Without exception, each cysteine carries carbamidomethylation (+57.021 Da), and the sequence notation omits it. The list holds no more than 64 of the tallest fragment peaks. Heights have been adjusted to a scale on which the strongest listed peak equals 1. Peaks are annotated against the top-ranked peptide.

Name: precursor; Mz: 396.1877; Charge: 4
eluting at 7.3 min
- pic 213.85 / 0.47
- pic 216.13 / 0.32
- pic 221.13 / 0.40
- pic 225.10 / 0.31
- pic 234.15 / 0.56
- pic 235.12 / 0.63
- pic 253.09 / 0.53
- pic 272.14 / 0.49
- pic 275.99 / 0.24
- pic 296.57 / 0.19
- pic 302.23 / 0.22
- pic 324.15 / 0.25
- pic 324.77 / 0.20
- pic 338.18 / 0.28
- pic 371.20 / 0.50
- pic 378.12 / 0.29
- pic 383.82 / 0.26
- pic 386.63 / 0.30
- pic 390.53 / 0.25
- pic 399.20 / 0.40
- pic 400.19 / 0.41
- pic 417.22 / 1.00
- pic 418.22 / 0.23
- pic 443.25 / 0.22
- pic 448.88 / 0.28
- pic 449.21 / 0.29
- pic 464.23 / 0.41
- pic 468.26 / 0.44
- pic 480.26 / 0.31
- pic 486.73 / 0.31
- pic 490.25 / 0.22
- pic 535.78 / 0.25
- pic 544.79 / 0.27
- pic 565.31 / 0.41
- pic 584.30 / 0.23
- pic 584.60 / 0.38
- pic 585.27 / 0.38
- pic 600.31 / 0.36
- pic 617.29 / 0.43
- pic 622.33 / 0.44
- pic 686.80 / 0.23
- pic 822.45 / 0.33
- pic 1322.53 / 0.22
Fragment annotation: 234.15 = y2 | 371.20 = y3 | 622.33 = y6 | 468.26 = y4 | 617.29 = y10^2 | 565.31 = y5 | 822.45 = y7 | 216.13 = y2-H2O | 480.26 = y8^2
Match: YGQNCHK[Lactyl]GPPHSK - 0.75 or another sequence or form - 0.25

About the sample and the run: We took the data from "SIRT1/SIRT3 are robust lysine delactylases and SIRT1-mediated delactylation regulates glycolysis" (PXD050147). In terms of species, the sample is from Homo sapiens. The study asks whether the sirtuins SIRT1 and SIRT3 remove lysine lactylation (Kla) and which proteins they target. Proteins from wild-type, SIRT1 knockout and SIRT3 knockout HepG2 cells were digested, and lactylated or acetylated peptides were enriched with pan-specific antibodies and quantified. Sample conditions: strain: HepG2; material: cells; health: hepatoblastoma; genotype: SIRT1 knockout; extract: lysine lactylation peptide enrichment (pan anti-Kla). The protein sample was treated with trypsin for digestion. Acquisition details: instrument Q Exactive HF, fragmentation HCD.